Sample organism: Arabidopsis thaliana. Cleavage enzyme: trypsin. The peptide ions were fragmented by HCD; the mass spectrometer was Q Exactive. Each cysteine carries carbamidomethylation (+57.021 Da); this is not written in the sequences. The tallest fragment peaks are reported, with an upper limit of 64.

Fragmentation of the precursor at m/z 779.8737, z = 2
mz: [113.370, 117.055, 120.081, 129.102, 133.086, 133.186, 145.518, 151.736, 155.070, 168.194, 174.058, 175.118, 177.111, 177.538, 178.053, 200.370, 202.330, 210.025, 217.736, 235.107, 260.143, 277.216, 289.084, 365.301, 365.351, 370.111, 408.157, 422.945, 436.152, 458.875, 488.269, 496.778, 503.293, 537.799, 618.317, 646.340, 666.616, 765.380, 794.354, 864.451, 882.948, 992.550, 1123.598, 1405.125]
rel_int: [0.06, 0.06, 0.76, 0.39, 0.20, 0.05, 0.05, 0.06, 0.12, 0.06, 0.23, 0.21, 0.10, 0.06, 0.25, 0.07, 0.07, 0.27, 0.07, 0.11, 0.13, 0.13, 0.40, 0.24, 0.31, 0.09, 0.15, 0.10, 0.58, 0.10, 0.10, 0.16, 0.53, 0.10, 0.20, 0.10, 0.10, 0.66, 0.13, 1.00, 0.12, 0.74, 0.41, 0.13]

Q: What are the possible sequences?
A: [Acetyl]-MDFMKVFDQTVR (firm)

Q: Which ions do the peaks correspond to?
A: 120.081 immonium F | 174.058 b1 | 175.118 y1 | 260.143 internal-MK | 289.084 b2 | 408.157 a3 | 436.152 b3 | 488.269 y8-NH3²⁺ | 496.778 y8²⁺ | 503.293 y4 | 618.317 y5 | 765.380 y6 | 794.354 b6 | 864.451 y7 | 992.550 y8 | 1123.598 y9